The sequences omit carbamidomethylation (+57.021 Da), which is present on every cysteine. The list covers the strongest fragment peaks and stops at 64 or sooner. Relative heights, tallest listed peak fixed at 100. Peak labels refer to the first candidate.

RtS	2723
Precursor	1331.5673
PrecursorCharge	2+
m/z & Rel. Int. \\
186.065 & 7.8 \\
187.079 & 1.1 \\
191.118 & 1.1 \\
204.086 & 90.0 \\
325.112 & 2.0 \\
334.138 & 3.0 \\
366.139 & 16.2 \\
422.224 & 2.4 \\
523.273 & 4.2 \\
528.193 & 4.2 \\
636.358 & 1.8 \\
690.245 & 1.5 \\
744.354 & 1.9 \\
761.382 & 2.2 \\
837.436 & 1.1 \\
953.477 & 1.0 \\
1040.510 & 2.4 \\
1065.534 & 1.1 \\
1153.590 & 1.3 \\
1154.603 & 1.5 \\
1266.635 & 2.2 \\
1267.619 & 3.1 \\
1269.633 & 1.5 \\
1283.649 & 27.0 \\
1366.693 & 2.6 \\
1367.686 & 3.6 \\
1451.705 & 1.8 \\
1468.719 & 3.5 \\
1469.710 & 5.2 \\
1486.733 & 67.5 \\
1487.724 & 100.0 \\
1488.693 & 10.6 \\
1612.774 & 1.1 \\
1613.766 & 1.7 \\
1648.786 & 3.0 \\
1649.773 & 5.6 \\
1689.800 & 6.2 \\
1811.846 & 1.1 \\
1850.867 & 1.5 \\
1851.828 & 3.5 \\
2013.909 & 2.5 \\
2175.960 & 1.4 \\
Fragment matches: 1487.724 -> Y1 iso1, 204.086 -> ox HexNAc, 1486.733 -> Y1, 1283.649 -> Y0, 366.139 -> ox HexHexNAc, 1689.800 -> Y2, 523.273 -> y5, 528.193 -> ox Hex2HexNAc, 1851.828 -> Y3, 334.138 -> b3, 2013.909 -> Y4, 422.224 -> y4, 761.382 -> b7, 744.354 -> b7-NH3, 636.358 -> y6, 2175.960 -> Y5, 191.118 -> a2, 837.436 -> y8, 1065.534 -> y10
Match: AFDISN[Glycan:HexNAc2Hex6]LTSSTK
Confidence in the match: 90%
Calculated monoisotopic mass: 2661.1162 Da
Precursor error: +1.4 ppm
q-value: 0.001
Protein's organism: Sordaria macrospora
Precursor neutral mass: 2661.120 Da

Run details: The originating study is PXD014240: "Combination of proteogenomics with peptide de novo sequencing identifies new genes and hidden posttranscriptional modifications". The biological source of the sample is Sordaria macrospora. Recorded for this sample: strain: R19027 (wild type); genotype: wild type; genome: PRJNA391581; material: mycelium; time: 7 days; medium: BMM liquid medium; method: trypsin digestion, pH 8. Cleavage enzyme: trypsin.